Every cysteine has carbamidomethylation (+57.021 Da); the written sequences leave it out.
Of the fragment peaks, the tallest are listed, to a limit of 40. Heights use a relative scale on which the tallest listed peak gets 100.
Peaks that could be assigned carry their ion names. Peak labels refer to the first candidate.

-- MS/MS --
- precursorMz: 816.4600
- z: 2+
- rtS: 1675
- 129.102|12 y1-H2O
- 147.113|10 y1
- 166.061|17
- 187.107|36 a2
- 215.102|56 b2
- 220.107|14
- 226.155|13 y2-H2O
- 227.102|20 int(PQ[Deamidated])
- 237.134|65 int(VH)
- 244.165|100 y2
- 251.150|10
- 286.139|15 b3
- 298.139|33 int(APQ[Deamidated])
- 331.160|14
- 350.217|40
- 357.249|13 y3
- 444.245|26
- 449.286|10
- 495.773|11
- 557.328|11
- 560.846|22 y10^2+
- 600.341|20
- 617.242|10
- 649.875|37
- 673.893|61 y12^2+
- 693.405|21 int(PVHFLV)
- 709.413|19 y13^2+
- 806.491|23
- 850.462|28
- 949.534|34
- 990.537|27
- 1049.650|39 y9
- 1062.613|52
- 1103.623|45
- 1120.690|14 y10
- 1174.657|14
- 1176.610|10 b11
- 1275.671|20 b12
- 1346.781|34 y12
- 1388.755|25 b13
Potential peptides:
  DVAPQ[Deamidated]APVHFLVIPK, probability 0.99
Formula: C78H122N18O20; Source protein: Adenosine 5'-monophosphoramidase HINT2 (HINT2, Q9BX68); Protein positions: 80-94; Residues whose order the peaks leave open: D1-V2, P4-Q5, P7-L11

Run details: The analysed material came from Homo sapiens. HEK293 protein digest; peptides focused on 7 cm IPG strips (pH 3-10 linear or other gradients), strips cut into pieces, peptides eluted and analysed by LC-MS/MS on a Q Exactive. The protease here was trypsin. Dissociation method: HCD.